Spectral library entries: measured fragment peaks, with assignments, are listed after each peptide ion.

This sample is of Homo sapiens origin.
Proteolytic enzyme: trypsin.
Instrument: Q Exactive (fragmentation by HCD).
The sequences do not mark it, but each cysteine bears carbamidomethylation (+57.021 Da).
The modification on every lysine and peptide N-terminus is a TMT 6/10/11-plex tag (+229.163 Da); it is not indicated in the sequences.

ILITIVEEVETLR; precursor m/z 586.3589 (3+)
102.055	23	imm(E)
110.071	16	?
120.080	20	?
136.075	14	?
158.091	10	y1-NH3
175.118	47	y1
187.143	19	int(IT-CO)
197.095	13	?
201.122	27	int(VE-CO)
214.121	13	?
215.137	10	int(IT)
229.116	26	int(VE)
230.168	33	cleaved tag
241.120	6	?
259.090	12	int(EE)
271.174	6	y2-NH3
315.257	11	a1
343.252	38	b1
358.159	11	int(VEE)
376.273	46	?
389.247	26	y3
456.335	72	b2
473.325	12	?
489.356	5	?
518.289	33	y4
539.335	10	?
541.423	10	a3
569.419	65	b3
617.358	47	y5
626.439	12	?
652.454	72	b4-H2O
670.465	100	b4
698.459	11	?
728.386	11	y6-H2O
746.399	37	y6
765.538	24	b5-H2O
783.548	31	b5
857.426	12	y7-H2O
875.440	55	y7
974.507	24	y8
Confidence in the match: almost certain

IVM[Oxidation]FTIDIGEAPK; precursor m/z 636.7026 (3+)
102.055	6	imm(E)
110.071	10	?
120.081	38	imm(F)
136.076	13	?
159.091	8	?
187.071	8	int(GE)
187.144	5	?
201.123	13	int(ID-CO)
221.128	5	?
229.118	9	int(ID)
230.169	37	cleaved tag
237.167	19	y2²⁺
295.182	11	?
315.259	9	a1
330.164	5	int(TID)
343.253	18	b1
376.275	45	y1
378.236	6	?
396.237	8	?
410.235	15	?
419.240	17	?
442.322	28	b2
452.779	7	?
473.328	100	y2
489.359	15	?
505.269	5	?
525.360	9	b3-CH4SO
544.365	20	y3
589.358	35	b3
649.350	8	?
672.427	6	b4-CH4SO
673.406	7	y4
730.429	23	y5
736.425	14	b4
750.396	6	?
773.475	7	b5-CH4SO
819.463	8	b5-H2O
837.473	17	b5
1001.585	16	b7-CH4SO
1065.583	21	b7
Confidence in the match: almost certain

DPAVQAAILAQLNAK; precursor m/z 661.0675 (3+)
101.071	25	imm(Q)
110.071	5	?
120.080	7	?
136.075	4	?
157.133	5	int(AI-CO)
185.128	7	int(AI)
197.128	5	?
199.180	4	int(IL-CO)
200.102	16	int(QA)
227.174	4	int(IL)
228.133	9	int(VQ)
230.169	28	cleaved tag
271.139	4	int(QAA)
306.681	36	?
313.187	4	int(LAQ)
315.194	7	?
345.196	13	b1
370.710	65	?
376.274	37	y1
405.727	4	?
406.228	100	?
441.747	33	?
447.312	28	y2
498.290	6	?
513.286	45	b3
544.328	8	y3-NH3
561.354	59	y3
572.322	4	?
584.359	6	a4
612.354	48	b4
674.438	31	y4
740.412	24	b5
785.469	10	y5-NH3
802.495	16	y5
811.449	24	b6
854.492	4	a7
873.533	17	y6
882.486	66	b7
986.618	7	y7
995.571	12	b8
Confidence in the match: almost certain